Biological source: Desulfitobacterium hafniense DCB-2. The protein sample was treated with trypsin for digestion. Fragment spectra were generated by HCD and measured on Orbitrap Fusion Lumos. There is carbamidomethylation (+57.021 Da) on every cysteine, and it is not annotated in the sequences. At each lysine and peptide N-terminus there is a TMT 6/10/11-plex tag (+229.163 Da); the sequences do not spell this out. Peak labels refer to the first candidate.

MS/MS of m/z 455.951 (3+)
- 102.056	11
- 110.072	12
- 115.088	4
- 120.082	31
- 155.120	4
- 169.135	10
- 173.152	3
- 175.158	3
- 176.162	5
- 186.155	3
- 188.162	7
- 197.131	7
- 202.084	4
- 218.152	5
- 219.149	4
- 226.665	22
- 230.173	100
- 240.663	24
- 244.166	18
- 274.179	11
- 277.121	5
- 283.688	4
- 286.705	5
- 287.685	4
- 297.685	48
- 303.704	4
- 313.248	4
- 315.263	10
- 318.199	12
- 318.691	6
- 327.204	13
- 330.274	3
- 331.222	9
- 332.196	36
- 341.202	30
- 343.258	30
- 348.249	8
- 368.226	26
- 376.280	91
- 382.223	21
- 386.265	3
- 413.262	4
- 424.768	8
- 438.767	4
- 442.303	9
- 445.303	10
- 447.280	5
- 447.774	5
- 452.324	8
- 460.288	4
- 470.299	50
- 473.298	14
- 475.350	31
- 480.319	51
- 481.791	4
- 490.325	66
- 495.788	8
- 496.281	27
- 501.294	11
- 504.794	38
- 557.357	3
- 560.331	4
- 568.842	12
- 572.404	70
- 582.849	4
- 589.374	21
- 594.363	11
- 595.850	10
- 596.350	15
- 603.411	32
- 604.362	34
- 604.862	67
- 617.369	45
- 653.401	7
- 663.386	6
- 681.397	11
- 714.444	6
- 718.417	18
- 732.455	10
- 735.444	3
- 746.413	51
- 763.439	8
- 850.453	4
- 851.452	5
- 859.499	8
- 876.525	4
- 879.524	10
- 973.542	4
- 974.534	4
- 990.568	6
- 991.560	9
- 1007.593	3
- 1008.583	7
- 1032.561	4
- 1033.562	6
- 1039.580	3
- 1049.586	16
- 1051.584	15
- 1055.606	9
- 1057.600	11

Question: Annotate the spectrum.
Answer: 376.28 -> y(1)+ | 490.33 -> y(2)+ | 603.41 -> y(3)+ | 732.46 -> y(4)+ | 879.52 -> y(5)+ | 331.22 -> b(1)+ | 244.17 -> b(2)++ | 763.44 -> b(4)+ | 382.22 -> b(4)++ | 876.53 -> b(5)+ | 438.77 -> b(5)++ | 990.57 -> b(6)+ | 495.79 -> b(6)++ | 473.30 -> y(2)-NH3+ | 714.44 -> y(4)-H2O+ | 470.30 -> b(2)-NH3+ | 617.37 -> b(3)-NH3+ | 746.41 -> b(4)-NH3+ | 859.50 -> b(5)-NH3+ | 973.54 -> b(6)-NH3+ | 735.44 -> a(4)+ | 102.06 -> immonium E | 120.08 -> immonium F | 230.17 -> tag ion

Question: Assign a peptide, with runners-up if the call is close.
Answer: TRFELNK (99%)

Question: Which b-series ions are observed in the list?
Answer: b1, b2, b4, b5 and b6.